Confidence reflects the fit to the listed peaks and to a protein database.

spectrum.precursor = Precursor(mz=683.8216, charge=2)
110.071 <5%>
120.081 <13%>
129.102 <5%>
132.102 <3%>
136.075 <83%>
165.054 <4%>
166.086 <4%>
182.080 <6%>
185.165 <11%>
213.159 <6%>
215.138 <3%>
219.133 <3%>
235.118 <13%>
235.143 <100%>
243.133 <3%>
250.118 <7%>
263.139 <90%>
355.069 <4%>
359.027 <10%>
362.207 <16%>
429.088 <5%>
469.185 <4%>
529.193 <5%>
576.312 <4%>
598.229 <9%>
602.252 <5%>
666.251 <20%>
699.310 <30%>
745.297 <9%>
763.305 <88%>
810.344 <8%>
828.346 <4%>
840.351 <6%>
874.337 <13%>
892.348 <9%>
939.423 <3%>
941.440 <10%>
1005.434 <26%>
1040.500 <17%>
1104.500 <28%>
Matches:
#1 VYVIEPHSM[+15.9949]EF (confident, 99%)
Molecular formula: C63H91N13O19S
Monoisotopic mass: 1365.6275 Da
Intensity explained: 90%
Bond coverage: 7 of 10
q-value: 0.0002
Measured neutral mass: 1365.629 Da
Marked peaks: 166.09 is y1+ +F, 529.19 is y4+ +SM[+15.9949]E, 666.25 is y5+ +H, 763.31 is y6+ +P, 892.35 is y7+ +E, 1005.43 is y8+ +I, 1104.50 is y9+ +V, 263.14 is b2+ +VY, 362.21 is b3+ +V, 602.25 is y5-CH4SO+, 699.31 is y6-CH4SO+, 745.30 is y6-H2O+, 828.35 is y7-CH4SO+, 874.34 is y7-H2O+, 941.44 is y8-CH4SO+, 1040.50 is y9-CH4SO+, 235.14 is a2+, 185.17 is int. VI-CO, 213.16 is int. VI, 215.14 is int. IE-CO, 235.12 is int. PH, 243.13 is int. IE, 469.19 is int. PHSM[+15.9949], 598.23 is int. PHSM[+15.9949]E, 110.07 is immonium H, 120.08 is immonium F, 136.08 is immonium Y

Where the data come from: The sample was obtained from Homo sapiens. Experimental condition: extract: MHC class I immunoprecipitated peptides. The peptides were measured without protease digestion. Recorded on orbitrap.